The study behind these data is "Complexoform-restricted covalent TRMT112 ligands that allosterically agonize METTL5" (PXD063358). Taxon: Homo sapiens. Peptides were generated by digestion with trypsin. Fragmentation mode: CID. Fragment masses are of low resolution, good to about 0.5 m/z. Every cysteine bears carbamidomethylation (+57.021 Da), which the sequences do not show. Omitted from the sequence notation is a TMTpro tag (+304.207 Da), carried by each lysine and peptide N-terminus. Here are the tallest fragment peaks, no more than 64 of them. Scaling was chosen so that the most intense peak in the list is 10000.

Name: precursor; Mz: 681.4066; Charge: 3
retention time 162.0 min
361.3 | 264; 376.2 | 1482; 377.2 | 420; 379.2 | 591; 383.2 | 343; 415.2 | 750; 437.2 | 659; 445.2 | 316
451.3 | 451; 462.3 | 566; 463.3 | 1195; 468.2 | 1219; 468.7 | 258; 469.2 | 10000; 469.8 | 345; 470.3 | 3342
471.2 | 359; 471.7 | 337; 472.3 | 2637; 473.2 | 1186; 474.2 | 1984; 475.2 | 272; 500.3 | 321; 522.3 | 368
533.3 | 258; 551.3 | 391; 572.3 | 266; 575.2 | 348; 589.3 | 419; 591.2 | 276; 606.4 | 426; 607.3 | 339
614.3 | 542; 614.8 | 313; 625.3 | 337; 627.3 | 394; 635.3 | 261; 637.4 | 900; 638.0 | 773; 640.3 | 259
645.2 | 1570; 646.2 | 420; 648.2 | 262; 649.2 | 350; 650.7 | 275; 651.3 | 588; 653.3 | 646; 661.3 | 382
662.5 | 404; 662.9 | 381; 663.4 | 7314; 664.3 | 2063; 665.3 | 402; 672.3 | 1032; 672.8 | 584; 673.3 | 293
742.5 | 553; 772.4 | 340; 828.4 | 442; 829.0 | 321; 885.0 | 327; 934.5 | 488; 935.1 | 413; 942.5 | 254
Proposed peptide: VSPALGITWANQLLVR - probable, 90%
Modified residues: only the fixed ones; Calculated mass: 2041.2009 Da; Error: -1.4 ppm; Cleavages seen: 2 of 15; Order not shown by the fragments: V1-I7, T8-A10, N11-R16
Peak assignments: 376.2 a1; 463.3 a2; 742.5 y6; 942.5 b7